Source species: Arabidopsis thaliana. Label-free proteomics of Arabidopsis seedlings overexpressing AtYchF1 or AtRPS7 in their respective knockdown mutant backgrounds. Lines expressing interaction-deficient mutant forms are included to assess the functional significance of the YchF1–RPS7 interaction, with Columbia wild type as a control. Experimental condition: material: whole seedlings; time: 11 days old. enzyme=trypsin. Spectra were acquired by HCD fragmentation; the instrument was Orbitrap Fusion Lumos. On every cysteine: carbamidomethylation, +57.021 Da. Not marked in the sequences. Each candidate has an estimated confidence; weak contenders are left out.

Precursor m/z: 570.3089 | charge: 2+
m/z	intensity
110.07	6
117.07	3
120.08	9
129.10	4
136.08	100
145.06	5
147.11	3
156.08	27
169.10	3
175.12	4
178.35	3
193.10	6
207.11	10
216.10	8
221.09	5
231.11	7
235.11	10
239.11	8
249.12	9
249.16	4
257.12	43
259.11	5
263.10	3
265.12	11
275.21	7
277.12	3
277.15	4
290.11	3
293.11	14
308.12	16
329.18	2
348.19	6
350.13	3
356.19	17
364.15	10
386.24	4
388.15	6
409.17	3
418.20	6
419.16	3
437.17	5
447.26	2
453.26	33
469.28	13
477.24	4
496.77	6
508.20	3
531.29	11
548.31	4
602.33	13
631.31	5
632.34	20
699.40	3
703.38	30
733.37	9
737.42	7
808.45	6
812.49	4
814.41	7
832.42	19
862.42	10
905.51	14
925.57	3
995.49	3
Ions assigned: 147.11 y(1), 275.21 y(2), 737.42 y(6), 808.45 y(7), 905.51 y(8), 453.26 y(8)^2, 496.77 y(9)^2, 235.11 b(2), 129.10 y(1)-H2O, 207.11 a(2), 120.08 immonium F
Ranking: {"FSPASFLDKK": "99%"}
Modified residues: none
Chemical formula: C54H82N12O15
Precursor mass error: +0.9 ppm
Backbone bonds with an ion: 6 of 9
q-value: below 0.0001
Neutral mass: 1138.603 Da
Further peaks fit a co-eluting peptide: EFEMALQDR, 2+, precursor 569.76. Ions: 175.12 y(1), 277.12 b(2), 418.20 y(3), 531.29 y(4), 602.33 y(5), 733.37 y(6)